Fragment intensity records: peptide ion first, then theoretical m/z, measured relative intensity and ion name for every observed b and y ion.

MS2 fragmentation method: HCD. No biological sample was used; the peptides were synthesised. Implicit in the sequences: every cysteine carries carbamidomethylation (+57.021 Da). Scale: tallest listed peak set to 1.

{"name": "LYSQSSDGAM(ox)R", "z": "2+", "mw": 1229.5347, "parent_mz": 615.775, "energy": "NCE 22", "mass": [175.119,277.155,322.154,364.187,393.191,434.185,450.213,477.701,492.245,559.233,565.240,579.277,652.272,666.309,739.304,781.336,838.358,867.362,909.395,954.395,1056.430,1117.458], "int": [0.05,0.75,0.05,0.18,0.02,0.06,0.15,0.64,0.11,0.27,0.13,0.10,0.32,0.02,0.55,0.05,0.01,0.18,0.01,1.00,0.02,0.04], "annotation": ["y1","b2","y2","b3","y3","y8++","y4","y9++","b4","y10++","y5","b5","y6","b6","y7","b7","b8","y8","b9","y9","b10","y10"]}

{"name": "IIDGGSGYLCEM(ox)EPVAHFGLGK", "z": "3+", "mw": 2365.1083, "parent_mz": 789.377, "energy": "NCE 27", "mass": [147.113,204.134,227.175,317.218,342.202,374.240,463.266,521.308,601.305,658.367,729.404,745.842,802.384,883.916,912.426,925.525,955.942,984.453,1012.964,1054.568,1070.477,1127.019,1201.603,1330.646,1490.677,1603.761], "int": [0.02,0.05,0.24,0.04,0.05,0.09,0.04,0.09,0.02,0.09,0.08,0.09,0.10,0.05,0.11,0.24,0.08,0.09,0.30,0.05,1.00,0.12,0.04,0.07,0.10,0.06], "annotation": ["y1","y2","b2","y3","b3","y4","y9++","y5","y11++","y6","y7","y13++","y14++","y15++","y16++","y9","y17++","y18++","y19++","y10","y20++","y21++","y11","y12","y13","y14"]}

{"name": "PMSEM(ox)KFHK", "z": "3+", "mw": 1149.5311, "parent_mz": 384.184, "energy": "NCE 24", "mass": [147.113,216.124,229.101,284.172,316.133,353.689,418.210,431.240,445.175,461.726,502.720,527.246,559.335,592.211,706.370,835.413,922.445], "int": [0.30,0.01,0.16,0.11,0.07,0.18,0.02,0.22,0.22,0.59,0.19,1.00,0.11,0.04,0.02,0.02,0.02], "annotation": ["y1","y3++","b2","y2","b3","y5++","y6++","y3","b4","y7++","b8++","y8++","y4","b5","y5","y6","y7"]}